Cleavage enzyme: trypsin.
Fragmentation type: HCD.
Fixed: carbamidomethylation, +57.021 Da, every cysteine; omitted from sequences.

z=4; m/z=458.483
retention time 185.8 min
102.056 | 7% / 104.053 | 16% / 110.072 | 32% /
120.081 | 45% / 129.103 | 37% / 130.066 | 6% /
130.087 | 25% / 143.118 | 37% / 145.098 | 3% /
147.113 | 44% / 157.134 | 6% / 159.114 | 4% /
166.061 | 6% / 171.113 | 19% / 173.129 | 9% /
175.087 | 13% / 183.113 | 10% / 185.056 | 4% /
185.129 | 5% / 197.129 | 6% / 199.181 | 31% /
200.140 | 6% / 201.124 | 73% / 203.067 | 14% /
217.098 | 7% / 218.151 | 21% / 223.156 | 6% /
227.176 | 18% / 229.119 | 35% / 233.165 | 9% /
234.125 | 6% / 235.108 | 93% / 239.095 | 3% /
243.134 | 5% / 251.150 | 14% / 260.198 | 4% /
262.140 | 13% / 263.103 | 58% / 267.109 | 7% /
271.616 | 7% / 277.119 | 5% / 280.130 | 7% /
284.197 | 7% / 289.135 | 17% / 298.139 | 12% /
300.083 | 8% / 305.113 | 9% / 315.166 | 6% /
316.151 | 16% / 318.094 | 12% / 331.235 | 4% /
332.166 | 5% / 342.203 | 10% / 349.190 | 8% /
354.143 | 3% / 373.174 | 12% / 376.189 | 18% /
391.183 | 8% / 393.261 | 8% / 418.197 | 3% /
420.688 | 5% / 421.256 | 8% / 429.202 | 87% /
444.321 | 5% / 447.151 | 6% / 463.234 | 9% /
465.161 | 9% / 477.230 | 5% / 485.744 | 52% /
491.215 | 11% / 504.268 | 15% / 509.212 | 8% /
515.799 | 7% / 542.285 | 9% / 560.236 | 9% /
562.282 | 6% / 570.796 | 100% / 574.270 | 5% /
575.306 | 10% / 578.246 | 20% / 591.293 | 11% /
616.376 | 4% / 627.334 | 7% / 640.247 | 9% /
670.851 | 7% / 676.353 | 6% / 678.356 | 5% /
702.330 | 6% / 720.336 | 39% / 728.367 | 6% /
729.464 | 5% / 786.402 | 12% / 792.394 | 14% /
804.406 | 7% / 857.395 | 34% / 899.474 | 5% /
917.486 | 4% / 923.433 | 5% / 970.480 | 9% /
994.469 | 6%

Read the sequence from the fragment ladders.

Taking the precursor at m/z 458.483 with its charge of 4+, we get a neutral mass of 1829.903 Da.

y fragments, read from the C-terminus, starting with one water and one proton (19.018):
y1 147.113: +128.095 = K
y2 218.151: +71.038 = A
y3 349.190: +131.039 = M
y4 463.234: +114.044 = N
y5 591.293: +128.059 = Q
y6 720.336: +129.043 = E
y7 857.395: +137.059 = H
y8 970.480: +113.085 = L/I
The last y ion falls 860.43 short of MH+, which corresponds to residues left unassigned

The b series is read from the N-terminus and starts from a proton (1.007):
b2 263.103: +262.096 = a gap, perhaps D + F, or M + M
b3 376.189: +113.086 = L/I
b4 491.215: +115.026 = D
b5 578.246: +87.031 = S

Between the cleavages of b 578.246 and y 970.480, by the precursor mass: 283.19 = residues left unassigned

That gives {262.096}LDS{283.19}LHEQNMAK; these steps do not settle the rest. I and L are not distinguished.

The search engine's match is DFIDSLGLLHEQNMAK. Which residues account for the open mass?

262.096: DF, 262.095 by calculation
283.19: LGL, 283.190 by calculation
Peptide mass: 1829.898 Da (calculated).

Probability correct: 0.99
Peak assignments: 570.796 y10++, 235.108 a2, 429.202 y7++, 201.124 y2-NH3, 263.103 b2, 485.744 y8++, 120.081 Imm-F, 147.113 y1, 720.336 y6, 129.103 y1-H2O, 143.118 internal-LG-CO, 857.395 y7, 110.072 Imm-H, 199.181 internal-LL-CO, 130.087 y1-NH3, 218.151 y2, 578.246 b5, 171.113 internal-LG, 376.189 b3, 227.176 internal-LL, 316.151 internal-IDS, 104.053 Imm-M, 251.150 internal-LH, 203.067 internal-DS, 373.174 internal-DSLG, 298.139 internal-IDS-H2O, 591.293 y5, 491.215 b4, 463.234 y4, 560.236 b5-H2O, 970.480 y8, 542.285 y9++, 509.212 internal-HEQN, 349.190 y3, 421.256 internal-GLLH, 102.056 Imm-E, 284.197 internal-LGL, 267.109 internal-HE, 670.851 y12++, 627.334 y11++, 562.282 y10-NH3++, 223.156 internal-LH-CO, 702.330 y6-H2O, 728.367 y13++, 200.140 y2-H2O, 332.166 y3-NH3, 574.270 y5-NH3, 477.230 y8-NH3++, 420.688 y7-NH3++, 185.056 internal-DS-H2O
Another precursor seems to contribute: DLILLGATAIEDK/3 at m/z 457.93, with 229.119 b2, 262.140 y2, 342.203 b3, 391.183 y3, 504.268 y4, 575.306 y5, 676.353 y6